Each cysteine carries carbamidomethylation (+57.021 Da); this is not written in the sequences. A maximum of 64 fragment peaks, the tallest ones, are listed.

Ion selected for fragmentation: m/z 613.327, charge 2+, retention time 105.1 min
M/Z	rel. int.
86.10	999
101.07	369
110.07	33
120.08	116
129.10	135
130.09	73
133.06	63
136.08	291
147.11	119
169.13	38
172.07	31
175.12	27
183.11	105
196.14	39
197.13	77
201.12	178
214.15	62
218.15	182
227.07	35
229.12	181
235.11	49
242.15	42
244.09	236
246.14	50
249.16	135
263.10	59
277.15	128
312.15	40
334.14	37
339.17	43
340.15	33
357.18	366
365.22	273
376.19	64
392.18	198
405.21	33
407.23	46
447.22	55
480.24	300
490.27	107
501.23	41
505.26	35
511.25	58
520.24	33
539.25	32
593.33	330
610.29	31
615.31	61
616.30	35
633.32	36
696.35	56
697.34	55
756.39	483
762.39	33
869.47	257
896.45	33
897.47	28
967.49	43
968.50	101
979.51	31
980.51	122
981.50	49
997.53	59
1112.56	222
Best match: IDQLYLDFAK, probability 99%
Mods: none
Molecular formula: C58H88N12O17
Matched intensity: 85%
From protein: F-actin cross-linking protein (MEDL_7186, A0A8S3Q5J1)
Organism: Mytilus edulis
Measured neutral mass: 1224.639 Da
Peak annotations:
mz,ion
86.10,immonium L/I
101.07,immonium Q
120.08,immonium F
129.10,y1-18
130.09,y1-17
136.08,immonium Y
147.11,y1
201.12,a2
214.15,int(QL-28)
218.15,y2
229.12,b2
235.11,int(DF-28)
242.15,int(QL)
244.09,int(DQ)
249.16,int(LY-28)
263.10,int(DF)
277.15,int(LY)
334.14,int(DFA)
339.17,b3-18
340.15,b3-17
357.18,b3
365.22,y3
376.19,int(LDF)
392.18,int(YLD)
405.21,int(QLY)
447.22,int(LDFA)
480.24,y4
490.27,y8-18^2
505.26,int(LYLD)
520.24,int(DQLY)
539.25,int(YLDF)
593.33,y5
615.31,b5-18
616.30,b5-17
633.32,b5
756.39,y6
869.47,y7
980.51,y8-17
997.53,y8
1112.56,y9

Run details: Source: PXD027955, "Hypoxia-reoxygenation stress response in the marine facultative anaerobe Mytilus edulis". Organism(s): Mytilus edulis. The sample: material: digestive gland mitochondria; extract: phosphoprotein enrichment; treatment: normoxic control. Proteins were subjected to digestion with trypsin. Measured on Q Exactive.